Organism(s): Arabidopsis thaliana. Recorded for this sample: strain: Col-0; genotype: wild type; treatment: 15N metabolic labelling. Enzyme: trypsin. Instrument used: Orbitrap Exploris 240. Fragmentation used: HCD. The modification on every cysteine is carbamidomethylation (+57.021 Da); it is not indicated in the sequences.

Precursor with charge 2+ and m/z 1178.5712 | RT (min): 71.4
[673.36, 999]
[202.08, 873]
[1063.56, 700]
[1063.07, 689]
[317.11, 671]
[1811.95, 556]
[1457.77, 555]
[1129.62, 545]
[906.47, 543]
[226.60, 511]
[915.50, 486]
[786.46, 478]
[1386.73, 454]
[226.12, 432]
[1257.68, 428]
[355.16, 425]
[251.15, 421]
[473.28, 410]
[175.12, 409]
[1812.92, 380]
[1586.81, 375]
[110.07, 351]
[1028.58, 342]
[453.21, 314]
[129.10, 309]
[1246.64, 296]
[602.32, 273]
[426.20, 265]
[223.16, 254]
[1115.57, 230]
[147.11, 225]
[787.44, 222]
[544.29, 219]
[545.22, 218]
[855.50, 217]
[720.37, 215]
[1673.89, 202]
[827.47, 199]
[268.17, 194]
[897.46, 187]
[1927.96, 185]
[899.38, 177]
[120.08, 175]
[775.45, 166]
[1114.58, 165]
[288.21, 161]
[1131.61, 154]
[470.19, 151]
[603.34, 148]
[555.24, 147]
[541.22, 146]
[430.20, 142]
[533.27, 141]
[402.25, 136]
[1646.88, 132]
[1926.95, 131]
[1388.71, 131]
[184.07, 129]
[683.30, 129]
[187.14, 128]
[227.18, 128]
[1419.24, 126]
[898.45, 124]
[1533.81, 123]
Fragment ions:
175.12	y1
184.07	b2-H2O
202.08	b2
226.12	int PQ
288.21	y2
317.11	b3
355.16	int PQE
402.25	y3
426.20	int PQEA
430.20	b4
470.19	int DPQE
473.28	y4
545.22	b5
555.24	int PQEAQ[+0.9840]
602.32	y5
673.36	y6
720.37	y13-H2O++
786.46	y7
897.46	y16-H2O++
899.38	b8
906.47	y16++
915.50	y8
1028.58	y9
1129.62	y10
1257.68	y11
1386.73	y12
1457.77	y13
1586.81	y14
1811.95	y16
1926.95	y17
1927.96	y17 M+1
Peptide call: NSDIDPQEAQ[+0.9840]QTLEIAEANLR (very strong, 98%)
Calculated mass: 2355.1190 Da
Explained intensity: 59%
Bonds covered: 18 of 20
Protein match: ATP synthase epsilon chain, chloroplastic (atpE, P09468)
Protein positions: 84-104
Species: Arabidopsis thaliana
Stretches of unproven order: N1-S2, P6-Q7